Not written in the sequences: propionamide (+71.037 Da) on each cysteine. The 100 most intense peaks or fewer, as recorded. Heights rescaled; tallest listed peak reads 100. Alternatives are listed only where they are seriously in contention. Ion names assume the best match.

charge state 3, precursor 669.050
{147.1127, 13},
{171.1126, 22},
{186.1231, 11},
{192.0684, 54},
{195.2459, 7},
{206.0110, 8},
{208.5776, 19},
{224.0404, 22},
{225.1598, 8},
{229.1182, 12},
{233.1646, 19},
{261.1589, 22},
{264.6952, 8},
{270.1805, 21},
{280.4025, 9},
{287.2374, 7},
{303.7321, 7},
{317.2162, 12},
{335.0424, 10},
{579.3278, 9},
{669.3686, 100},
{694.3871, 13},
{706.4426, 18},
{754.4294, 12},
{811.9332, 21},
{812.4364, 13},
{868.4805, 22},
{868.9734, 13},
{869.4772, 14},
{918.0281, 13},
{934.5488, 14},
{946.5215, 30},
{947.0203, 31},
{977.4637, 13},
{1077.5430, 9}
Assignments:
- 147.1127: y1
- 317.2162: y3
- 706.4426: y6
- 934.5488: y8
- 754.4294: y13++
- 811.9332: y14++
- 868.4805: y15++
- 918.0281: y16++
- 946.5215: y17++
- 171.1126: b2
- 270.1805: b3
- 186.1231: int GK
- 229.1182: int LD
- 812.4364: y14++ iso1
- 947.0203: y17++ iso1
Best hit: IGVLDEGKMKLDYILGLK - 99%
Modifications: none | Bonds covered: 9 of 17 | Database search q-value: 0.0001 | From protein: Small ribosomal subunit protein uS4 (Rps9, Q6ZWN5) | Residues: 84-101 | Taxon: Mus musculus | Measured neutral mass: 2004.128 Da

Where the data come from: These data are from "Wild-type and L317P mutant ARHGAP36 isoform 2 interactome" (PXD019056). The analysed material came from Mus musculus. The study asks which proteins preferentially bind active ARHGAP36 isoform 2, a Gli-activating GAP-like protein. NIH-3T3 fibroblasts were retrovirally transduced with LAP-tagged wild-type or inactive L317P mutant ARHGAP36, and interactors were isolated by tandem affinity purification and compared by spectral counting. Sample conditions: strain: NIH-3T3; material: fibroblast cells; treatment: retroviral transduction of ARHGAP36-LAP; time: 24 hours after transduction; medium: DMEM with 10% calf serum; extract: LAP tandem affinity purification (anti-GFP and S-protein beads), on-bead digest. Digestion was done with trypsin.